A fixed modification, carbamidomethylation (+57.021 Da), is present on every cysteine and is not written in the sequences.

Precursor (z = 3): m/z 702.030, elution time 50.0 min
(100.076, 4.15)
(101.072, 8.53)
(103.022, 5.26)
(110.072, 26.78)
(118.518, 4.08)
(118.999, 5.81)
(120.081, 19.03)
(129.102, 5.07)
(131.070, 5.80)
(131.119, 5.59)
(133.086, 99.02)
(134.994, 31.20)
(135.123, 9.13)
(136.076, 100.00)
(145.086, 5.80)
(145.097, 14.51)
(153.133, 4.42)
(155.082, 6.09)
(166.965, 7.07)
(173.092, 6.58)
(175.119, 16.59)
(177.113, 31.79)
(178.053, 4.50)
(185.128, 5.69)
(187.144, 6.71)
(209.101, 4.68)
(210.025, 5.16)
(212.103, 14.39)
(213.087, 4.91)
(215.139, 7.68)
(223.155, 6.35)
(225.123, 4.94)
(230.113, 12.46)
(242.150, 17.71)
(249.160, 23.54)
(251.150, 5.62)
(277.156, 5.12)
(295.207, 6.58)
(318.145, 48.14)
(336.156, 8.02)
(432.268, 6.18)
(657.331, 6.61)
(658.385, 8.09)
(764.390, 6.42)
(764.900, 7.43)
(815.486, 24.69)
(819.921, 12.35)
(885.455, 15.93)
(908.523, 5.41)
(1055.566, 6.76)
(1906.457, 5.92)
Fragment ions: 153.133 -> y1; 295.207 -> y3; 432.268 -> y4; 885.455 -> y8; 1055.566 -> y10; 657.331 -> y12^2+; 764.390 -> y14^2+; 173.092 -> b2; 336.156 -> b3; 135.123 -> y1-H2O; 819.921 -> y15-NH3^2+; 155.082 -> b2-H2O; 318.145 -> b3-H2O; 145.097 -> a2; 101.072 -> imm. Q; 110.072 -> imm. H; 136.076 -> imm. Y
Peptide: ATYIQTIEEGINTHTHAAK[Label:13C(6)]
Match probability: 0.99
Molecular formula: C85[13C]6H144N26O31
Calculated mass: 2103.0692 Da
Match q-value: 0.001
Protein: Supervillin (Svil, Q8K4L3)
Organism: Mus musculus
Residues whose order the peaks leave open: A1-T2, I4-Q5, T6-I7, G10-I11, N12-T15

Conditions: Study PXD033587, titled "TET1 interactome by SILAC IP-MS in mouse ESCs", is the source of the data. The sample analysed here came from Mus musculus. The study asks whether TET1 has catalytic activity-independent functions at bivalent genes in mouse embryonic stem cells by mapping its protein interactome. FLAG-tagged TET1 immunoprecipitates were compared with empty-vector immunoprecipitates by SILAC, in two label-swapped biological replicates. Sample conditions: material: embryonic stem cells; silac mix: Tet1 FLAG IP (light) vs empty vector IP (heavy). Cleaved with trypsin. Which instrument and fragmentation? LTQ Orbitrap Velos and HCD.